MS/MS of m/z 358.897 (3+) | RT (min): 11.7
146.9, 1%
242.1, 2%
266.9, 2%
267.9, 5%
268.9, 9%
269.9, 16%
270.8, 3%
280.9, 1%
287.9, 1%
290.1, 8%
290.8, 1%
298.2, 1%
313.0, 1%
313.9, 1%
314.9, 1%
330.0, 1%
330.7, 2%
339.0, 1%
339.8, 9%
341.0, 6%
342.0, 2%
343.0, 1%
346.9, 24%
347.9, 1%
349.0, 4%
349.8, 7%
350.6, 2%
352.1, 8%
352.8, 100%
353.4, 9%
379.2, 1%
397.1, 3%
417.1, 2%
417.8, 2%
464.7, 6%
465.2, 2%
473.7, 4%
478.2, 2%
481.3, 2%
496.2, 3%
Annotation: 397.1 -> y3 +LHK; 496.2 -> y4 +V; 417.1 -> y7(2+) +HSL; 290.1 -> b5(2+); 464.7 -> b8(2+) +VLH; 339.8 -> b6(2+) or y6-18(2+); 352.8 -> parent-18(3+)
Leading candidate: LKHSLVLHK (98%)
Modifications: none; Theoretical neutral mass: 1073.6709 Da; Share of listed intensity explained: 51%; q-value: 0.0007; Protein: Coagulation factor V (F5, P12259)

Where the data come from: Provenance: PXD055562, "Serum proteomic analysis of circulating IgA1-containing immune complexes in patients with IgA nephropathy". The sample analysed here came from Homo sapiens. For digestion, trypsin was used. Acquisition instrument: LTQ Orbitrap Velos. Fragment tolerance: 0.5 m/z.